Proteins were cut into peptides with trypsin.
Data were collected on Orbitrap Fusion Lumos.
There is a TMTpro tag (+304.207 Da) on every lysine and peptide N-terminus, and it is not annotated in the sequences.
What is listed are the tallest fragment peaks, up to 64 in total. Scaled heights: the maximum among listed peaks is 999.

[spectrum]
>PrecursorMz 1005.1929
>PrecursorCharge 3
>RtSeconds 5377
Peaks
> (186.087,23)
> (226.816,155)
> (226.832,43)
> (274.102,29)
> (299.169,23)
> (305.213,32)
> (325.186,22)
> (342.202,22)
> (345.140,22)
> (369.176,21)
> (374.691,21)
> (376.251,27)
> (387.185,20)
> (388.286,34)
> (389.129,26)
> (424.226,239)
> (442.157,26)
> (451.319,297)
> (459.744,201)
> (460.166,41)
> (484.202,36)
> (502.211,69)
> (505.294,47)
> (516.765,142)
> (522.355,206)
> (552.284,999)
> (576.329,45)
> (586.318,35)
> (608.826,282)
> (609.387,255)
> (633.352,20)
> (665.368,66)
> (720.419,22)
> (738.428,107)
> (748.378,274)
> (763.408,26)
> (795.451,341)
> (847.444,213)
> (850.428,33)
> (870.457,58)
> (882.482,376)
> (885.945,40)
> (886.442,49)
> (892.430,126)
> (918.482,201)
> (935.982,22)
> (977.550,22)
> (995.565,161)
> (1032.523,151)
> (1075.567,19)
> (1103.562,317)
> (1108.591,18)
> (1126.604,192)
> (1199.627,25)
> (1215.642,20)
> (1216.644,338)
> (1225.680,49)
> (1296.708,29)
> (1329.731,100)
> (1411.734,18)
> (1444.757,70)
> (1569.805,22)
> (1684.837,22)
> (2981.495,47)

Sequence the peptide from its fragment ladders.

The precursor appears at m/z 1005.1929 with charge 3+; its neutral mass is 3012.557 Da.

y ions read from the C-terminal end; the starting point is water plus a proton (19.018):
y1 451.319: +432.301 = K(+304.21)
y2 522.355: +71.036 = A
y3 609.387: +87.032 = S
y4 738.428: +129.041 = E
y5 795.451: +57.023 = G
y6 882.482: +87.031 = S
y7 995.565: +113.083 = L/I
y8 1126.604: +131.039 = M
y9 1225.680: +99.076 = V
y10 1296.708: +71.028 = A
y11 1411.734: +115.026 = D
y13 1569.805: +158.071 = maybe A + S, or G + T; order not shown
y14 1684.837: +115.032 = D
From the last y ion up to MH+: 1328.73 = unidentified residues

b ions in order from the N-terminus, measured from a proton (1.007):
b1 376.251: +375.244 = A with the terminal +304.21
b2 505.294: +129.043 = E
b3 576.329: +71.035 = A
b4 633.352: +57.023 = G
b5 748.378: +115.026 = D
b6 847.444: +99.066 = V
b7 918.482: +71.038 = A
b8 1032.523: +114.041 = N
b9 1103.562: +71.039 = A
b10 1216.644: +113.082 = L/I
b11 1329.731: +113.087 = L/I
b12 1444.757: +115.026 = D

So far the sequence reads AEAGDVANALLD{158.071}DAVMLSGESAK, with masses in place of the unread parts. Each L may be isoleucine.

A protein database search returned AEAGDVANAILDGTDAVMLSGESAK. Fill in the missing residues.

158.071 = GT (calculated 158.069)
Calculated mass 3012.557 Da; observed 3012.557 Da.

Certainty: high, 99%
Labelled peaks:
186.087	int(AN)
274.102	int(DGT)
299.169	int(NAI)
305.213	tag ion
342.202	int(ILD)
345.140	int(GTDA)
376.251	b1
387.185	int(LDGT)
389.129	int(DGTD)
451.319	y1
505.294	b2
522.355	y2
576.329	b3
609.387	y3
633.352	b4
720.419	y4-H2O
738.428	y4
748.378	b5
795.451	y5
847.444	b6
882.482	y6
918.482	b7
977.550	y7-H2O
995.565	y7
1032.523	b8
1075.567	a9
1103.562	b9
1108.591	y8-H2O
1126.604	y8
1199.627	b10-NH3
1216.644	b10
1225.680	y9
1296.708	y10
1329.731	b11
1411.734	y11
1444.757	b12
1569.805	y13
1684.837	y14